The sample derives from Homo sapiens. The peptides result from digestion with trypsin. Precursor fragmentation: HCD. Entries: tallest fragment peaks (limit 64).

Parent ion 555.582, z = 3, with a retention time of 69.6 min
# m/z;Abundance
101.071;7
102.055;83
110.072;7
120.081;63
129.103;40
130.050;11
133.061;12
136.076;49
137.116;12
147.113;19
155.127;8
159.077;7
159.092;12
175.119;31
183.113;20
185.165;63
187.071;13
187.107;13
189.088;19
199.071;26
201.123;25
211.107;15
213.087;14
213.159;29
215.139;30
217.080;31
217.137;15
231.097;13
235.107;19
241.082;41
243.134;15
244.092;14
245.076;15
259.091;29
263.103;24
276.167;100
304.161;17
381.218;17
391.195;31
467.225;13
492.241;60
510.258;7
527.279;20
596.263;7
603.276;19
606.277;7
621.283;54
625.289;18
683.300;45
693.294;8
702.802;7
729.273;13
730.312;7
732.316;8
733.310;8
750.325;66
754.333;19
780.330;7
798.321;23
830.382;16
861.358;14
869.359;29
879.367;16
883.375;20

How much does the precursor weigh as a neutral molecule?
Applying (m/z − 1.00728) × 3 yields 1663.724 Da.

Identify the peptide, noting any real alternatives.
VIENADGSEEETDTR (99%)

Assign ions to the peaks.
[(102.06, "immonium E"), (175.12, "y1"), (185.17, "a2"), (213.16, "b2"), (244.09, "int(ADG)"), (276.17, "y2"), (391.20, "y3"), (492.24, "y4"), (510.26, "b5-NH3"), (527.28, "b5"), (603.28, "y5-H2O"), (621.28, "y5"), (732.32, "y6-H2O"), (750.33, "y6"), (861.36, "y7-H2O"), (879.37, "y7")]

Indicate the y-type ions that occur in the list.
y1, y2, y3, y4, y5, y6 and y7.